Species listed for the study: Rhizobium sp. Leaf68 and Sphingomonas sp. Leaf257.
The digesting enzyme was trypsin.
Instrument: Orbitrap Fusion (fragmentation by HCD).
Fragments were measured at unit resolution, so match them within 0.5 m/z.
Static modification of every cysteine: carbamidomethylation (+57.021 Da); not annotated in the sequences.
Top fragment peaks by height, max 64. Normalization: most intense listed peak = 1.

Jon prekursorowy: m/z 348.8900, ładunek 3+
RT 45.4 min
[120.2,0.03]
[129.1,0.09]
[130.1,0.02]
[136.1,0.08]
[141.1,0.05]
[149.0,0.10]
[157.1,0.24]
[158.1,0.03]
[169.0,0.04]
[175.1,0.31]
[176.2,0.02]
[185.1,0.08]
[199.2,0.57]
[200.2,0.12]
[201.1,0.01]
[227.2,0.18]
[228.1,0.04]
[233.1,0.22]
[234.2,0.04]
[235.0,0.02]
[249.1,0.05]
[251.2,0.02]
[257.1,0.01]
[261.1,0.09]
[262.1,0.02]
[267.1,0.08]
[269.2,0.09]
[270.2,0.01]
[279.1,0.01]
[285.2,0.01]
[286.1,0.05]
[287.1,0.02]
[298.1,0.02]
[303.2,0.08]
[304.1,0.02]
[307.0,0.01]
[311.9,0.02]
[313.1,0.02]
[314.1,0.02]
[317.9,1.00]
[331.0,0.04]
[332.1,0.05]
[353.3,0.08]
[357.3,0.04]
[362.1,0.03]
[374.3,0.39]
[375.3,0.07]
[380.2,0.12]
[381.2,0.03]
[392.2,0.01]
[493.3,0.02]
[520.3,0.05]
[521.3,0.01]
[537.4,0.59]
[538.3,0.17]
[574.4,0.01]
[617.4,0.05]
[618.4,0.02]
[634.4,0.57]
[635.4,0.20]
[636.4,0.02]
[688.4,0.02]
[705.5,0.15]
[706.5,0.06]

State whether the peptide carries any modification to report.
None to report.

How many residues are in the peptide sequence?
A total of 9 residues.

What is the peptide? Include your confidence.
LLLAPYAKR [secure]

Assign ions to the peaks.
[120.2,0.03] unassigned
[129.1,0.09] unassigned
[130.1,0.02] unassigned
[136.1,0.08] Y immonium
[141.1,0.05] unassigned
[149.0,0.10] unassigned
[157.1,0.24] y1-H2O
[158.1,0.03] unassigned
[169.0,0.04] unassigned
[175.1,0.31] y1
[176.2,0.02] unassigned
[185.1,0.08] unassigned
[199.2,0.57] a2
[200.2,0.12] unassigned
[201.1,0.01] unassigned
[227.2,0.18] b2
[228.1,0.04] unassigned
[233.1,0.22] unassigned
[234.2,0.04] unassigned
[235.0,0.02] unassigned
[249.1,0.05] unassigned
[251.2,0.02] unassigned
[257.1,0.01] unassigned
[261.1,0.09] unassigned
[262.1,0.02] unassigned
[267.1,0.08] unassigned
[269.2,0.09] y4(2+)
[270.2,0.01] unassigned
[279.1,0.01] unassigned
[285.2,0.01] unassigned
[286.1,0.05] unassigned
[287.1,0.02] unassigned
[298.1,0.02] unassigned
[303.2,0.08] y2
[304.1,0.02] unassigned
[307.0,0.01] unassigned
[311.9,0.02] unassigned
[313.1,0.02] unassigned
[314.1,0.02] unassigned
[317.9,1.00] y5(2+)
[331.0,0.04] unassigned
[332.1,0.05] unassigned
[353.3,0.08] y6(2+)
[357.3,0.04] y3-NH3
[362.1,0.03] unassigned
[374.3,0.39] y3
[375.3,0.07] y3+i
[380.2,0.12] unassigned
[381.2,0.03] unassigned
[392.2,0.01] unassigned
[493.3,0.02] unassigned
[520.3,0.05] y4-NH3
[521.3,0.01] y4-NH3+i
[537.4,0.59] y4
[538.3,0.17] y4+i
[574.4,0.01] unassigned
[617.4,0.05] unassigned
[618.4,0.02] unassigned
[634.4,0.57] y5
[635.4,0.20] y5+i
[636.4,0.02] unassigned
[688.4,0.02] unassigned
[705.5,0.15] y6
[706.5,0.06] y6+i